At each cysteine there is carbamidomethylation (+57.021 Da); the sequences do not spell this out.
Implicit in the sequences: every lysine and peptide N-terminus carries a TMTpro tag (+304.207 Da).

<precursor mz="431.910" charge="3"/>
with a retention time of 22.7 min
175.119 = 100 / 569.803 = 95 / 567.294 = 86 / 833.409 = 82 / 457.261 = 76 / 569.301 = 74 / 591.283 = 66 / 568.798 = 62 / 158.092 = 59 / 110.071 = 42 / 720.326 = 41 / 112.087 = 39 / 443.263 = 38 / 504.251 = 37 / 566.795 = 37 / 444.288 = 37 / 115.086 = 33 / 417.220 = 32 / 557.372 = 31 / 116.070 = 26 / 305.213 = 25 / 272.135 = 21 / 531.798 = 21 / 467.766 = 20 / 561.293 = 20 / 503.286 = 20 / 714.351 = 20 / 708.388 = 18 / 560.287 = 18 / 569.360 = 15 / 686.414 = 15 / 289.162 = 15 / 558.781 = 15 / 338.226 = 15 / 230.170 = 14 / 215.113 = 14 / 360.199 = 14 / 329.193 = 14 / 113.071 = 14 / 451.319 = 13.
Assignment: RLESSGAGGR
Certainty: very high, 99%
Modifications: only the fixed ones
Chemical formula: C46[13C]7H93N17[15N]2O18
Share of listed intensity explained: 46%
Cleavages seen: 9 of 9
Organism: Homo sapiens
Neutral mass: 1292.708 Da
Identified fragments: y1 = 175.119; y3 = 289.162; y4 = 360.199; y5 = 417.220; y6 = 504.251; y7 = 591.283; y8 = 720.326; y9 = 833.409; b6^2+ = 467.766; b7^2+ = 503.286; b8^2+ = 531.798; y1-17 = 158.092; y2-17 = 215.113; y3-17 = 272.135; b2-17 = 557.372; b3-17 = 686.414; immonium R-17 = 112.087; whole tag = 305.213

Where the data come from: Origin (species): Homo sapiens. Protease for the digest: trypsin. Note that the data were acquired on Orbitrap Exploris 480 with HCD fragmentation.